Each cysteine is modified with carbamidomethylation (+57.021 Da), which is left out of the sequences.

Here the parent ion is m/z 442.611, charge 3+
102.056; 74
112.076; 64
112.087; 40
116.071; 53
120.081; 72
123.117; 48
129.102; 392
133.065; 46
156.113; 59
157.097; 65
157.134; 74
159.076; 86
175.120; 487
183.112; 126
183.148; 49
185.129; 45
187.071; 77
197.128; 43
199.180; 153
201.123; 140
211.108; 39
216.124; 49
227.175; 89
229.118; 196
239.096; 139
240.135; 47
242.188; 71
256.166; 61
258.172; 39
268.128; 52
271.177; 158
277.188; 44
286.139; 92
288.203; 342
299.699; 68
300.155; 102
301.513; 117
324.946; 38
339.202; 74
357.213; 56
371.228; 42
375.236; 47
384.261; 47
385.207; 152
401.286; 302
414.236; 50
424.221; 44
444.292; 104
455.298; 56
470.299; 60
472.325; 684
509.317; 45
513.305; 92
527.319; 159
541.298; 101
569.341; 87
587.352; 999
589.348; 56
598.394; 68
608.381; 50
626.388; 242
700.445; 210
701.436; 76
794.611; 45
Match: LKEVGVLDALLR
Posterior probability: 98%
Not ruled out: none found
Theoretical neutral mass: 1324.8078 Da
Explained intensity: 78%
Bond coverage: 10 of 11
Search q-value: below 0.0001
Measured neutral mass: 1324.811 Da
Annotated peaks: 587.352 y5, 472.325 y4, 175.120 y1, 129.102 internal VG-CO, 288.203 y2, 401.286 y3, 626.388 b6, 700.445 y6, 229.118 internal EV, 527.319 b5, 271.177 y2-NH3, 199.180 internal LL-CO, 385.207 internal EVGV, 201.123 internal EV-CO, 300.155 internal LDA, 286.139 internal EVG, 227.175 internal LL, 569.341 y5-H2O, 159.076 internal DA-CO, 187.071 internal DA, 102.056 E immonium, 339.202 internal KEV-H2O, 157.134 internal AL-CO, 242.188 b2, 598.394 a6, 157.097 internal VG, 256.166 internal VGV, 470.299 b4, 357.213 internal KEV, 455.298 y4-NH3, 268.128 internal EVG-H2O, 608.381 b6-H2O, 414.236 internal KEVG, 384.261 y3-NH3, 185.129 internal AL, 371.228 b3, 112.087 R-NH3 immonium, 211.108 internal EV-H2O

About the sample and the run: The sample analysed here came from Streptomyces peucetius subsp. caesius. Enzyme: trypsin. Spectra were recorded on Q Exactive HF using HCD fragmentation.